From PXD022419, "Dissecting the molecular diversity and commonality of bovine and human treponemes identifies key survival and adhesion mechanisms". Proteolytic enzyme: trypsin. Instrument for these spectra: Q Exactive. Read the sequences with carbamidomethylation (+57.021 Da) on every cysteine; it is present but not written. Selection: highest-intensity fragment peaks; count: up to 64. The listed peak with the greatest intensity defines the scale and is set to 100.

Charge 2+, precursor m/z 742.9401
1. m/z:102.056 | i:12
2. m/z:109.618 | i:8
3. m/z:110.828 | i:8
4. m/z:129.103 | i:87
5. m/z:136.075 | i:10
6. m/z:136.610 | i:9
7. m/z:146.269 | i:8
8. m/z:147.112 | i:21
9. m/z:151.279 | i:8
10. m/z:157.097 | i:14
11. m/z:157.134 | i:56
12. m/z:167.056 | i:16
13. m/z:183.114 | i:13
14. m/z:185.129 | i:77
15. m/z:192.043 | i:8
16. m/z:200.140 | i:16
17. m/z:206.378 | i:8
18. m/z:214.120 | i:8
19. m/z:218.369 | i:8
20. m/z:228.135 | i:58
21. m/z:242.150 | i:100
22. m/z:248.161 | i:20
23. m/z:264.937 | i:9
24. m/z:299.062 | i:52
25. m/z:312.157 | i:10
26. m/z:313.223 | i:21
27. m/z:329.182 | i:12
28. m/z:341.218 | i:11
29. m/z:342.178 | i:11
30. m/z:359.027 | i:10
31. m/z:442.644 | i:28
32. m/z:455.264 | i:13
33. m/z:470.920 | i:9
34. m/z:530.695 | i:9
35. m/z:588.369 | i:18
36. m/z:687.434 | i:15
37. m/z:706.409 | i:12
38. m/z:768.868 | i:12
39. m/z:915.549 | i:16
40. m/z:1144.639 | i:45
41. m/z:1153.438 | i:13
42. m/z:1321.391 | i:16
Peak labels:
147.112 → y1 +K
248.161 → y2 +T
588.369 → y5 +NLL
687.434 → y6 +V
1144.639 → y10
185.129 → b2 +LA
242.150 → b3 +G
341.218 → b4 +V
129.103 → y1-H2O
157.134 → a2
313.223 → a4
228.135 → int. AGV
329.182 → int. TVQ
342.178 → int. QVN
455.264 → int. QVNL
102.056 → E immonium
Best hit: LAGVETVQVNLLTK, 99%
Calculated monoisotopic mass: 1483.8610 Da | Explained intensity: 63% | Bonds covered: 7 of 13 | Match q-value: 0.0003 | Protein match: P-type Cu(+) transporter (HMPREF9195_02061, A0AA87TE69) | Order not fixed by the main ion series: L1-A2, E5-Q8, N10-L12